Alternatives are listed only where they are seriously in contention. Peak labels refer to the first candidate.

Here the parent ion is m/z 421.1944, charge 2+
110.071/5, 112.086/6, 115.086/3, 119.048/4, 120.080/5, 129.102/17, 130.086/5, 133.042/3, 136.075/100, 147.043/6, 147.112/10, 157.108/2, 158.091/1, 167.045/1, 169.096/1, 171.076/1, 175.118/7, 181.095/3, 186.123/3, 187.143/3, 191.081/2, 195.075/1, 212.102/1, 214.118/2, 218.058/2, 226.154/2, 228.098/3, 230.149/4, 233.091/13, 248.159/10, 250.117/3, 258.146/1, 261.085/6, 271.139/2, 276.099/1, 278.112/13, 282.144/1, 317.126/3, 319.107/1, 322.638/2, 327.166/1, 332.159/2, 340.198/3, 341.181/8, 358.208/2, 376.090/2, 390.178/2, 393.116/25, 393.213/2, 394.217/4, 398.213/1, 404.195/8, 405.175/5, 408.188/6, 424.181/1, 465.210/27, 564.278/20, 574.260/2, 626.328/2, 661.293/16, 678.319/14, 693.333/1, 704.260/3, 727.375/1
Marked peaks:
147.112,y1 +K
248.159,y2 +T
408.188,y3 +C[+57.0215]
465.210,y4 +G
564.278,y5 +V
678.319,y6 +N
278.112,b2 +YN
129.102,y1-18
130.086,y1-17
230.149,y2-18
390.178,y3-18
661.293,y6-17
261.085,b2-17
250.117,a2
186.123,int. NV-28
214.118,int. NV
218.058,int. GC[+57.0215]
271.139,int. NVG
317.126,int. VGC[+57.0215]
319.107,int. GC[+57.0215]T
133.042,Imm-C(cam)
136.075,Imm-Y
Ranked matches: {"YNVGC[+57.0215]TK": "99%"}
Molecular formula: C35H56N10O12S; Monoisotopic mass: 840.3800 Da; Cleavages seen: 6 of 6; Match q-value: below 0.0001; From protein: Polyhomeotic-like protein 2 (PHC2, Q8IXK0); Residues: 669-675; Residues whose order the peaks leave open: none

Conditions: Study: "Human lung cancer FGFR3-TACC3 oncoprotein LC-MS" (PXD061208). Source species: Homo sapiens. Conditions of this sample: strain: A549; material: cell lysate immunoprecipitate; extract: anti-FLAG immunoprecipitation. Peptides were produced with trypsin as the protease. Note that the data were acquired on Orbitrap Exploris 480 with HCD fragmentation.